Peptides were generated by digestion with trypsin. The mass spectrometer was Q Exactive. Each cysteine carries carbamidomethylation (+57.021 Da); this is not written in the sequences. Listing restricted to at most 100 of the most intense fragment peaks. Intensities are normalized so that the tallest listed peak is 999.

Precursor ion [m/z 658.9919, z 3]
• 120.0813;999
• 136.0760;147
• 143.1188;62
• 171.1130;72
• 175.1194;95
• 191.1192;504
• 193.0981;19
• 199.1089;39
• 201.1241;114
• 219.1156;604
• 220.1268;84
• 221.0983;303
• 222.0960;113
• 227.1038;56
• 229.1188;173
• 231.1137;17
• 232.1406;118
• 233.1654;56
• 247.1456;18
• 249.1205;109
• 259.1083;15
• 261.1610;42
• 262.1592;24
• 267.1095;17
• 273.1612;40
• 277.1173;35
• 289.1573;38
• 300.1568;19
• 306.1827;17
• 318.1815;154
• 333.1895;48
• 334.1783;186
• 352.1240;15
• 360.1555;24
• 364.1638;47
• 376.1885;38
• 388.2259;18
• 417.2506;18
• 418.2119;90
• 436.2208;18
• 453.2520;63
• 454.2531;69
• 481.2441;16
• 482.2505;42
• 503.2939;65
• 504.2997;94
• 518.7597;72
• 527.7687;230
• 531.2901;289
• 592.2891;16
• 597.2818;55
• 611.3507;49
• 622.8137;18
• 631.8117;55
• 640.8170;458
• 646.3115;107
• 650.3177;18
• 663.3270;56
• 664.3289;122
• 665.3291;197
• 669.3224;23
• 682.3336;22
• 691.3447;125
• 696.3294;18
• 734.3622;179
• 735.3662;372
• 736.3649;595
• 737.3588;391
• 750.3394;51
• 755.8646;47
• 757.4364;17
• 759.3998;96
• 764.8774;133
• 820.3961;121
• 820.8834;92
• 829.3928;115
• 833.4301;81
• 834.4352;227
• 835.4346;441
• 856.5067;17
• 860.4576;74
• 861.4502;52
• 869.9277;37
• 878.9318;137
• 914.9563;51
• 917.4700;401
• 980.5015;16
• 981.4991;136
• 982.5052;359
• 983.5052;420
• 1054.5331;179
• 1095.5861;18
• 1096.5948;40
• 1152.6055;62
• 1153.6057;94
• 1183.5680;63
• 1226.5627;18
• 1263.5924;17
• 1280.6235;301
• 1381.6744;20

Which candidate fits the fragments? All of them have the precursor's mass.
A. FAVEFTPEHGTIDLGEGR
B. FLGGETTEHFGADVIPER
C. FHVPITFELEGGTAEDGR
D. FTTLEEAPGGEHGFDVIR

FAVEFTPEHGTIDLGEGR, candidate A. Matched b and y ions per candidate: 22 for A, 5 for B, 3 for C and 4 for D.

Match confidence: very strong, 99%
Matched peaks: immonium F at 120.0813, int. AV-28 at 143.1188, int. AV at 171.1130, y1 at 175.1194, a2 at 191.1192, int. TP at 199.1089, int. VE-28 at 201.1241, b2 at 219.1156, int. PE at 227.1038, int. VE at 229.1188, y2 at 232.1406, int. EF-18 at 259.1083, int. EH at 267.1095, int. EF at 277.1173, int. AVE at 300.1568, b3 at 318.1815, int. PEH at 364.1638, int. VEF at 376.1885, y4 at 418.2119, y10-18(2+) at 518.7597, y10(2+) at 527.7687, y5 at 531.2901, y11(2+) at 592.2891, y12-18(2+) at 631.8117, y12(2+) at 640.8170, y6 at 646.3115, b12(2+) at 665.3291, y13-18(2+) at 682.3336, y13(2+) at 691.3447, y14-18(2+) at 755.8646, y7 at 759.3998, y14(2+) at 764.8774, y15-18(2+) at 820.3961, y15-17(2+) at 820.8834, y15(2+) at 829.3928, y8 at 860.4576, y16-18(2+) at 869.9277, y16(2+) at 878.9318, y9 at 917.4700, y10 at 1054.5331, y11 at 1183.5680, y12-17 at 1263.5924, y12 at 1280.6235, y13 at 1381.6744